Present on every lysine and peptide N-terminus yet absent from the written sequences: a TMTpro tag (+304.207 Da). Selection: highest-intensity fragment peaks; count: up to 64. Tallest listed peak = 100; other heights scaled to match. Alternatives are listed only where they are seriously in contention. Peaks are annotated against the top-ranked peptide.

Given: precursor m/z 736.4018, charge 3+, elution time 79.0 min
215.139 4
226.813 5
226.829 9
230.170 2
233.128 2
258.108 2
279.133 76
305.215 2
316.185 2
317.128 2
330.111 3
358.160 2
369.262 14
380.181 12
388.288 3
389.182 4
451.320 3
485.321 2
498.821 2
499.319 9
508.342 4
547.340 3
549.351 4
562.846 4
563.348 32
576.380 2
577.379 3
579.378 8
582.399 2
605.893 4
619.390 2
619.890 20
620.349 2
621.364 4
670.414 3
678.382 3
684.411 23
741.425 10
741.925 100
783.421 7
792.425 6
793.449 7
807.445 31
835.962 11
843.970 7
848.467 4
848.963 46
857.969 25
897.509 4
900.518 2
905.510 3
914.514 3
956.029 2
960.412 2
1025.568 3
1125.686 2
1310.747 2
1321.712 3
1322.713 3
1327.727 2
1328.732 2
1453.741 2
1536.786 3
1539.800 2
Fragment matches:
* 279.133 = y2+ +PY
* 380.181 = y3+ +T
* 369.262 = b1++ +K
* 499.319 = b3++ +PY
* 1125.686 = b4+ +Q
* 563.348 = b4++
* 619.890 = b5++ +L
* 684.411 = b6++ +E
* 741.925 = b7++ +D
* 807.445 = b8++ +M
* 857.969 = b9++ +T
* 914.514 = b10++ +I
* 848.963 = b9-H2O++
* 905.510 = b10-H2O++
* 956.029 = b11-H2O++
* 215.139 = internal TI
* 316.185 = internal TIT
* 358.160 = internal LED
* 389.182 = internal PYQ
* 305.215 = whole tag
First choice: KPYQLEDMTITPY
Posterior probability: 0.99
Modified residues: only the fixed ones; Calculated mass: 2206.1841 Da; Precursor error: -0.2 ppm; Intensity explained: 71%; From protein: Metallo-beta-lactamase superfamily protein (Bd3353, Q6MI25); Location: 173-185; Organism: Bdellovibrio bacteriovorus; Neutral mass: 2206.184 Da; Termini: one end was not made by the enzyme; Residues whose order the peaks leave open: P2-Y3, P12-Y13

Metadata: The digest was prepared with trypsin. Tandem mass spectra were obtained on Orbitrap Fusion Lumos.